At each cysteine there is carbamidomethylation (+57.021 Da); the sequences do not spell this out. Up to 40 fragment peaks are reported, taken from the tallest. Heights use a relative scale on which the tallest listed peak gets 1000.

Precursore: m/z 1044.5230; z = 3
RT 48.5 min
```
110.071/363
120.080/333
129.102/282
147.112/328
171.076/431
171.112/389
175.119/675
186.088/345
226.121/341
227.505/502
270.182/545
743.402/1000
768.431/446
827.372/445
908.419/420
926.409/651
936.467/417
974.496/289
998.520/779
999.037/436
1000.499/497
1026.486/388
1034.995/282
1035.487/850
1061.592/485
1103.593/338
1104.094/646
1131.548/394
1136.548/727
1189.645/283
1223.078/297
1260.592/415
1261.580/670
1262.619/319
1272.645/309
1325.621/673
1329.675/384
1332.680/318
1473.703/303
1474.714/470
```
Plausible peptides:
- SSGELDHTVPLPVGGFSYVQGHVGLHLSNK (confidence 90%)
Chemical formula: C140H215N39O43 | Monoisotopic mass: 3130.5836 Da | Precursor error: -11.6 ppm | Matched intensity: 40% | Protein match: Medium-chain acyl-CoA ligase ACSF2, mitochondrial (ACSF2, Q17QJ1) | Specificity: one end was not made by the enzyme | Stretches of unproven order: S1-L5, D6-V9, P10-L11, P12-V13, G14-V19, G21-V23, G24-N29
Fragment annotation:
110.07  H immonium
120.08  F immonium
129.10  y(1)-H2O
147.11  y(1)
270.18  internal-VGL
768.43  y(7)
908.42  b(9)-H2O
926.41  b(9)
998.52  y(19) 2+
1061.59  y(10)
1103.59  y(21) 2+
1104.09  y(21) 2+ 13C
1136.55  b(11)
1189.65  y(11)
1329.68  y(25) 2+
1332.68  b(13)

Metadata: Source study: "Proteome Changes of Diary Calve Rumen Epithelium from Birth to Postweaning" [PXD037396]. Taxonomy: Bos taurus. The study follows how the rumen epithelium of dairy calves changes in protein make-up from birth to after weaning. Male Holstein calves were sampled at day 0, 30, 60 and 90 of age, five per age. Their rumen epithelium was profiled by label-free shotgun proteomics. Sample conditions: strain: Holstein; material: rumen epithelium. Enzymatic digestion was performed using trypsin. Note that the data were acquired on Q Exactive HF with HCD fragmentation.